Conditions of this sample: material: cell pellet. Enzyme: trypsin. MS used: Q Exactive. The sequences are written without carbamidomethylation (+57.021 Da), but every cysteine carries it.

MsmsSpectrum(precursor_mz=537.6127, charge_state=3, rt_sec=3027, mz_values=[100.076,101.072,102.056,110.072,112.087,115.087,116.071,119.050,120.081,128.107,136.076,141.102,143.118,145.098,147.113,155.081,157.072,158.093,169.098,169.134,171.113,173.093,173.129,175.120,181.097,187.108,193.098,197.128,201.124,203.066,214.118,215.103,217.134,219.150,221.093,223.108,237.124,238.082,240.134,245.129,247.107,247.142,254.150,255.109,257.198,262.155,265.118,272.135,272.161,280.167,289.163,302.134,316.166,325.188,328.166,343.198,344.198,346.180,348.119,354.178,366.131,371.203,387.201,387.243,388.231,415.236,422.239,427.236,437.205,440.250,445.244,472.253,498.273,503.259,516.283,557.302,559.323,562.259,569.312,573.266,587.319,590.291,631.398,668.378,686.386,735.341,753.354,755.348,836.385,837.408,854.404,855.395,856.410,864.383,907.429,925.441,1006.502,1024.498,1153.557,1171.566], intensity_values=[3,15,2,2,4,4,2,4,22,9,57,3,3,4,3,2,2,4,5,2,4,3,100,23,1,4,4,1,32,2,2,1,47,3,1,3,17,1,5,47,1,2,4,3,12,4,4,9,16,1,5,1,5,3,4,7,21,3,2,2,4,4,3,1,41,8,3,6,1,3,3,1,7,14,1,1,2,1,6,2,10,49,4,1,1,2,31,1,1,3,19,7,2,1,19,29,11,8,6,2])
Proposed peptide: TVAAPFVATYSDVNR
Reliability: 99%
Next best: none in contention
Chemical formula: C72H111N19O23 | Bonds covered: 13 of 14 | Precursor neutral mass: 1609.816 Da
Ions assigned:
mz,ion
173.129,a2
136.076,imm Y
590.291,y5
245.129,internal PF
217.134,internal PF-CO
388.231,y3
201.124,b2
753.354,y6
925.441,y8
175.120,y1
120.081,imm F
344.198,internal PFV
907.429,y8-H2O
854.404,y7
237.124,internal TY-CO
272.161,b3
503.259,y4
1006.502,y9-H2O
587.319,b6
272.135,y2-NH3
1024.498,y9
415.236,internal APFV
343.198,b4
1153.557,y10-H2O
569.312,b6-H2O
240.134,internal AAP
316.166,internal APF
169.098,internal AP
289.163,y2
366.131,internal YSD
254.150,b3-H2O
158.093,y1-NH3
171.113,internal VA
187.108,internal DV-CO
371.203,y3-NH3
145.098,internal AT-CO
112.087,imm R-NH3
265.118,internal TY
387.201,internal AAPF
422.239,b5-H2O
173.093,internal AT
143.118,internal VA-CO
325.188,b4-H2O
440.250,b5
141.102,internal AP-CO
214.118,internal VN
203.066,internal SD
348.119,internal YSD-H2O
735.341,y6-H2O
155.081,internal AT-H2O
573.266,y5-NH3
1171.566,y10
559.323,a6
302.134,internal SDV
215.103,internal DV
516.283,internal PFVAT
686.386,b7
247.107,internal TY-H2O
836.385,y7-H2O
668.378,b7-H2O